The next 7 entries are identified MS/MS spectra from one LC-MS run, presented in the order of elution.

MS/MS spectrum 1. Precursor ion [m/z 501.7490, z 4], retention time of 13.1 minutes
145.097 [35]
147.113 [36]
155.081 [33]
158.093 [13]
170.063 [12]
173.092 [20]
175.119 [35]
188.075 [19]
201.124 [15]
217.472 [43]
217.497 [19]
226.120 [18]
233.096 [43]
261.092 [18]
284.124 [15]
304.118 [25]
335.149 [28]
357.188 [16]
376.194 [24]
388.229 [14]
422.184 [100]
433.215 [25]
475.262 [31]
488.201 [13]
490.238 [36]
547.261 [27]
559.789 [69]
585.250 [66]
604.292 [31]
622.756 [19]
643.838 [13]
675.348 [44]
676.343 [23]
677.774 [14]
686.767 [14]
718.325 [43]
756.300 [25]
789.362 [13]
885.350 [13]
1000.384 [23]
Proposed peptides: {"RAEPPGREAPGPAGGGGGGGGSR": "90%"}
Bond coverage: 9 of 22 | Order not fixed by the main ion series: R1-E3, P4-G11, G20-S22
What each peak is:
158.09: y_1-NH3
175.12: y_1
226.12: internal APG
357.19: b_3
376.19: y_4
433.22: y_5
490.24: y_6
547.26: y_7
559.79: b_11^2
643.84: b_13^2
718.33: y_10
789.36: y_11
Likely co-fragmented peptide: MEDKDEGNYSC(cam)R (3+), giving b_2 261.09, y_2 335.15, y_3 422.18, y_4 585.25, y_7 885.35, y_8 1000.38

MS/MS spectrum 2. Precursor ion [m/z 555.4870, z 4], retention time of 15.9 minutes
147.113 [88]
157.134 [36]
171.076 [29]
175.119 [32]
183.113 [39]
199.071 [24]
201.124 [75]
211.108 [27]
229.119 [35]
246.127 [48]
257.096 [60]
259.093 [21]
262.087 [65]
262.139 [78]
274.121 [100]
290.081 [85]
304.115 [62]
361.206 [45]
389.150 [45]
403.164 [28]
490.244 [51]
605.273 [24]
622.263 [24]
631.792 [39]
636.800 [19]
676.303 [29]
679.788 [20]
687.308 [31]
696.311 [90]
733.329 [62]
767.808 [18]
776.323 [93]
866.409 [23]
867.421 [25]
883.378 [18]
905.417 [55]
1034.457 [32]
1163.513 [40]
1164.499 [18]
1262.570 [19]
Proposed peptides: {"SRRPDEEEEDNEGGEWER": "90%"}
Bond coverage: 5 of 17 | Order not fixed by the main ion series: S1-D10, N11-E12, G14-E15, W16-E17
What each peak is:
175.12: y_1
490.24: y_3
622.26: b_10^2
676.30: y_5
733.33: y_6

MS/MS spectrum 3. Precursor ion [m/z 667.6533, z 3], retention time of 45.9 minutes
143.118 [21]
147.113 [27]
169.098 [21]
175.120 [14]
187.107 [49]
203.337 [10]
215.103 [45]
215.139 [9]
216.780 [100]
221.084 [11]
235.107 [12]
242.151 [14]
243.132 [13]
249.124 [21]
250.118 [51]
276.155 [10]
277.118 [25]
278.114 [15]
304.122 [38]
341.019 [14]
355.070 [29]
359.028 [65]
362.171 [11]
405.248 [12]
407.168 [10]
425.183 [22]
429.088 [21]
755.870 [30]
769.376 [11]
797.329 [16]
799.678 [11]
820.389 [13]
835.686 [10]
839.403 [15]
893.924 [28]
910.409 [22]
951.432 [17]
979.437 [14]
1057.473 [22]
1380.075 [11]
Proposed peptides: {"VDFELESFSERKEEEK": "90%"}
Bond coverage: 6 of 15 | Order not fixed by the main ion series: L5-E14
What each peak is:
147.11: y_1
187.11: a_2
215.10: b_2
276.16: y_2
362.17: b_3
755.87: y_12^2
893.92: y_14^2
951.43: y_15^2

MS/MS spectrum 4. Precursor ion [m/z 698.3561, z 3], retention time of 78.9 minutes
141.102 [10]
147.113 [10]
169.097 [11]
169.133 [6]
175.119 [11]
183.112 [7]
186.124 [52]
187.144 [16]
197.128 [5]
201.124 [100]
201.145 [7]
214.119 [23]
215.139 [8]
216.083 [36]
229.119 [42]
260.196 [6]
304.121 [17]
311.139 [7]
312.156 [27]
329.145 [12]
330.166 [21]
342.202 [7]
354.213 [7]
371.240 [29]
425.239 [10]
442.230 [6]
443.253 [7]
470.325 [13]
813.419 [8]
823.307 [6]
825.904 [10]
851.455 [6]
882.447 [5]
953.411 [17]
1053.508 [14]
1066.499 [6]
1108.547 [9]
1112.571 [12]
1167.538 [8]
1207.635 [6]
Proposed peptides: {"DLTILQC(cam)HGELDPMVPVR": "90%"}
Bond coverage: 8 of 17 | Order not fixed by the main ion series: D1-L2, L5-H8, G9-E10, D12-V15, P16-V17
What each peak is:
169.13: internal VP-CO
175.12: y_1
186.12: y_3^2
187.14: internal LT-CO
197.13: internal VP
201.12: a_2
215.14: internal LT
229.12: b_2
312.16: b_3-H2O
330.17: b_3
354.21: y_3-NH3
371.24: y_3
425.24: b_4-H2O
443.25: b_4
813.42: y_7
825.90: y_14^2
882.45: y_15^2
1112.57: y_10
1167.54: b_10
Likely co-fragmented peptide: NVDLLSDMVQEHDEPILK (3+), giving y_1 147.11, b_2 214.12, y_2 260.20, b_3 329.15, b_4 442.23, y_7 851.46, y_10 1207.64

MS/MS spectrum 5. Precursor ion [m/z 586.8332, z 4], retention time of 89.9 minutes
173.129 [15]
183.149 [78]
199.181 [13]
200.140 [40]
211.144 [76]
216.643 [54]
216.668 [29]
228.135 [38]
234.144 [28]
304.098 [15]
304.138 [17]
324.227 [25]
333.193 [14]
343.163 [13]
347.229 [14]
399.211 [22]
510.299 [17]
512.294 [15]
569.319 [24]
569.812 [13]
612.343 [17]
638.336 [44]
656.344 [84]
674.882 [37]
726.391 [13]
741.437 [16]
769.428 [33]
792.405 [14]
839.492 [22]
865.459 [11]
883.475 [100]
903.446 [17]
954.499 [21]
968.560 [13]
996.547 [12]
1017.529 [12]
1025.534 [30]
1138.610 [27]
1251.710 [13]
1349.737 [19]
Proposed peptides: {"RQGGLGSINIPLLADLNHQISK": "99%"}
Bond coverage: 15 of 21 | Order not fixed by the main ion series: R1-G4, D15-L16, H18-Q19, S21-K22
What each peak is:
183.15: internal IP-CO
200.14: internal IN-CO
211.14: internal IP
228.14: internal IN
234.14: y_2
324.23: internal IPL
343.16: internal DLN
347.23: y_3
399.21: b_4
512.29: b_5
569.32: b_6
569.81: y_10^2
612.34: y_5
638.34: b_7-H2O
656.34: b_7
674.88: y_12^2
726.39: y_6
741.44: a_8
769.43: b_8
865.46: b_9-H2O
883.48: b_9
954.50: y_8
968.56: a_10
996.55: b_10
1025.53: y_9
1138.61: y_10
1251.71: y_11

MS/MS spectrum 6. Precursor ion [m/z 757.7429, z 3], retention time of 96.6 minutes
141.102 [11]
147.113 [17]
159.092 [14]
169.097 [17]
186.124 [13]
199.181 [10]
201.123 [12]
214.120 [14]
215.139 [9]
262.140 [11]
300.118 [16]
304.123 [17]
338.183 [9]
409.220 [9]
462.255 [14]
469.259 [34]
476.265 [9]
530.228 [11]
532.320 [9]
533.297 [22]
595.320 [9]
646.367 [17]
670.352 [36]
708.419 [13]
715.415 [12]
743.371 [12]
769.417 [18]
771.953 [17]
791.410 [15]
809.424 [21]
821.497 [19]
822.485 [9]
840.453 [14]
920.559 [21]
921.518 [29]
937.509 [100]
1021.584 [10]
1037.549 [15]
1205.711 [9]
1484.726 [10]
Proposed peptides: {"NVVHQLTVTLEDLYNGATRK": "90%"}
Bond coverage: 6 of 19 | Order not fixed by the main ion series: N1-V2, V3-E11, D12-L13, G16-R19
What each peak is:
147.11: y_1
186.12: a_2
214.12: b_2
532.32: y_5
646.37: y_6
791.41: y_7-H2O
809.42: y_7
1037.55: y_9

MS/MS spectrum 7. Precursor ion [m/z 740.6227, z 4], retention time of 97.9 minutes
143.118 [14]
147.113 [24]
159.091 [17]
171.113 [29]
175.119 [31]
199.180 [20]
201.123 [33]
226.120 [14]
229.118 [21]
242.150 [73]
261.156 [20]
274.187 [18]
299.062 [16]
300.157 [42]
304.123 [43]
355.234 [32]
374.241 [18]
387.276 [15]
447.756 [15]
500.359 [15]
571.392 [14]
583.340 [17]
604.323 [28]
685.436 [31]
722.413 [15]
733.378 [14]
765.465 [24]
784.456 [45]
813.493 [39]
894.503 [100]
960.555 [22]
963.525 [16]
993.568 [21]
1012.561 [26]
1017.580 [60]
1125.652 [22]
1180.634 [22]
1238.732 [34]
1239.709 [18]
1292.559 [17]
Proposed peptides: {"DLLRAPVEVAAQFEKWEDEETELNK": "90%"}
Bond coverage: 10 of 24 | Order not fixed by the main ion series: D1-L2, L3-V7, A10-K15, W16-E19, T21-E22
What each peak is:
147.11: y_1
159.09: immonium W
201.12: a_2
229.12: b_2
242.15: internal VAA
261.16: y_2
374.24: y_3
447.76: b_8^2
604.32: y_5
733.38: y_6
765.47: b_7
894.50: b_8
993.57: b_9
1292.56: y_10
Likely co-fragmented peptide: LGEYGFQNALIVR (2+), giving b_2 171.11, y_1 175.12, y_2 274.19, b_3 300.16, y_4 500.36, y_5 571.39, y_6 685.44, y_7 813.49, y_9 1017.58

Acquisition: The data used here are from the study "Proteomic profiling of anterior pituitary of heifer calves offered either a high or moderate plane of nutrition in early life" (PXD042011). Organism(s): Bos taurus. Frozen pituitary tissue was bead-homogenised and the protein extracted, then digested with the PreOmics iST kit. Label-free LC-MS/MS used an M-Class UPLC coupled to a Q Exactive HF-X in random order. Proteins were quantified with MaxQuant. Sample conditions: material: anterior pituitary; time: 21 weeks of age. The sample was digested using trypsin. For these spectra the fragmentation method was HCD.